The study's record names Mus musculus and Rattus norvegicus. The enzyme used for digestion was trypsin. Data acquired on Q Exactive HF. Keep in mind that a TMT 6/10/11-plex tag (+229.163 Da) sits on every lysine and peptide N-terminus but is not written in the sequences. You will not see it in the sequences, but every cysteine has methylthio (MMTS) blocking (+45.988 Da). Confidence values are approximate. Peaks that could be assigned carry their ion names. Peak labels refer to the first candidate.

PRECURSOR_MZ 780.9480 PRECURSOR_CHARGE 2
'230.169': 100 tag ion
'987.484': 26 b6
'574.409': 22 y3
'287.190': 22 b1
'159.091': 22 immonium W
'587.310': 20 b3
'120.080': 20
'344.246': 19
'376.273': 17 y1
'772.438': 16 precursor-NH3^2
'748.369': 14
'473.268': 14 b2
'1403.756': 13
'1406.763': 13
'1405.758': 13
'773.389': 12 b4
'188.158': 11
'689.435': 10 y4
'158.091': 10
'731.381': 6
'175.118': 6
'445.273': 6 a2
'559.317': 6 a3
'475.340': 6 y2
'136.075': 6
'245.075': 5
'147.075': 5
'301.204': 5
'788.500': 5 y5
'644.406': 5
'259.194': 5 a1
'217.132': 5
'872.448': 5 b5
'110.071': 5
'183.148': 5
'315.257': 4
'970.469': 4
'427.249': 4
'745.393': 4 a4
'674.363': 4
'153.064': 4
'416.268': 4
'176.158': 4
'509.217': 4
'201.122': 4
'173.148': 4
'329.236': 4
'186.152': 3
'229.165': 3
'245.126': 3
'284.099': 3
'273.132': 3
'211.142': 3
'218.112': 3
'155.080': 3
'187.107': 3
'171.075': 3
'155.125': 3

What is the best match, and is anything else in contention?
{"GWNWVDVVK": "very high"}